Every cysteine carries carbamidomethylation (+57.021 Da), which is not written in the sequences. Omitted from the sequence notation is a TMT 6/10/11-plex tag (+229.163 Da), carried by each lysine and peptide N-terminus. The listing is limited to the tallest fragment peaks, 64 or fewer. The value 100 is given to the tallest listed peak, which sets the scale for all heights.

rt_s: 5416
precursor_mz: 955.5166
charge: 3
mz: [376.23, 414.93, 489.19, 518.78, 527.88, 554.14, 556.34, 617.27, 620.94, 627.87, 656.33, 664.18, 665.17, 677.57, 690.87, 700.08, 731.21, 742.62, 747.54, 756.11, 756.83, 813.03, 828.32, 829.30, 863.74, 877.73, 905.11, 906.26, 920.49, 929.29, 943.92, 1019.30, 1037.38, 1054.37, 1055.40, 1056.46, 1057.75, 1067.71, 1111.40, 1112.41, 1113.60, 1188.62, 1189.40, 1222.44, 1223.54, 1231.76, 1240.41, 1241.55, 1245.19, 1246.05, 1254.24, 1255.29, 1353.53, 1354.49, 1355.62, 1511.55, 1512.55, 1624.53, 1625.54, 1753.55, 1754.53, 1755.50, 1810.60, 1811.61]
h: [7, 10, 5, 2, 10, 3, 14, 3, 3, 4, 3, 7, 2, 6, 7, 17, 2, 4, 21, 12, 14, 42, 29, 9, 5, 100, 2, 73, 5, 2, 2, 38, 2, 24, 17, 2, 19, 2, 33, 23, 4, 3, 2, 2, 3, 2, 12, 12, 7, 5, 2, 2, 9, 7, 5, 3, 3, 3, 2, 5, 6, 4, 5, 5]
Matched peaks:
489.19,y2 +LK
617.27,y3 +Q
731.21,y4 +N
828.32,y5 +P
414.93,y5^2
1054.37,y7 +PE
527.88,y7^2
1111.40,y8 +G
556.34,y8^2
1240.41,y9 +E
1353.53,y10 +L
664.18,b3 +YRD
554.14,b8^2
627.87,b9^2 +F
656.33,b10^2 +G
700.08,b11^2 +S
1511.55,b12 +I
756.83,b12^2
1624.53,b13 +L
813.03,b13^2
877.73,b14^2 +E
1810.60,b15 +G
906.26,b15^2
1188.62,b20^2
1245.19,b21^2 +L
1037.38,y7-NH3
1222.44,y9-H2O
1223.54,y9-NH3
747.54,b12-H2O^2 or b12-NH3^2
1019.30,b17^2 or b7-NH3
665.17,b3 13C
829.30,y5 13C
1055.40,y7 13C
1112.41,y8 13C
1354.49,y10 13C
1512.55,b12 13C
1625.54,b13 13C
1811.61,b15 13C
Possible sequences:
1) YRDAAVMAFGSILEGPEPNQLK: 0.99
PTMs: only the fixed ones | Mass error: -1.0 ppm | Share of listed intensity explained: 81% | Cleavages seen: 14 of 21 | Protein's organism: Mus musculus | Precursor neutral mass: 2863.528 Da | Order taken from the database: Y1-D3, A4-A8, P16-E17

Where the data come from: The biological source of the sample is Mus musculus. Proteins were subjected to digestion with trypsin. Precursors were fragmented using CID. Fragments were measured at unit resolution, so match them within 0.5 m/z.